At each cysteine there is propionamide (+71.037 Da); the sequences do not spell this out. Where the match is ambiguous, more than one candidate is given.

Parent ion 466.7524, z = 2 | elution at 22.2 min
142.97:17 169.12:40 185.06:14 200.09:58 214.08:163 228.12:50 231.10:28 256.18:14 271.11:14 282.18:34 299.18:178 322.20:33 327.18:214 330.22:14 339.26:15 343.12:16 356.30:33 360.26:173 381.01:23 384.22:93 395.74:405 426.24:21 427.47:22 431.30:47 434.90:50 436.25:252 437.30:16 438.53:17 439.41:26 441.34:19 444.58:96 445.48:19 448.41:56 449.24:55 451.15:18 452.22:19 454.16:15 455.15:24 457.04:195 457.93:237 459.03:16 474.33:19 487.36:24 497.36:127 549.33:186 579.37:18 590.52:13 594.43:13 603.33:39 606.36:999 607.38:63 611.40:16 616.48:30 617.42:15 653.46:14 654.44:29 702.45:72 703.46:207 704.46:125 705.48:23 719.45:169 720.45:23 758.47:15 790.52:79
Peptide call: AAALGLNM[Oxidation]R [99%]
Molecular formula: C38H69N13O12S
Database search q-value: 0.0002
Stretches of unproven order: M8-R9
Ions assigned: 214.08 -> b3; 322.20 -> y2; 327.18 -> b4; 356.30 -> a5; 360.26 -> y6++; 384.22 -> b5; 395.74 -> y7++; 431.30 -> y8++; 436.25 -> y3; 437.30 -> y3 M+1; 457.93 -> precursor-H2O++; 497.36 -> b6; 549.33 -> y4; 606.36 -> y5; 607.38 -> y5 M+1; 702.45 -> y6-NH3; 719.45 -> y6; 720.45 -> y6 M+1; 790.52 -> y7

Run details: The digestion used trypsin. Tandem mass spectra were obtained on LTQ Orbitrap Velos by means of CID fragmentation. MS2 resolution: low (0.5 m/z tolerance).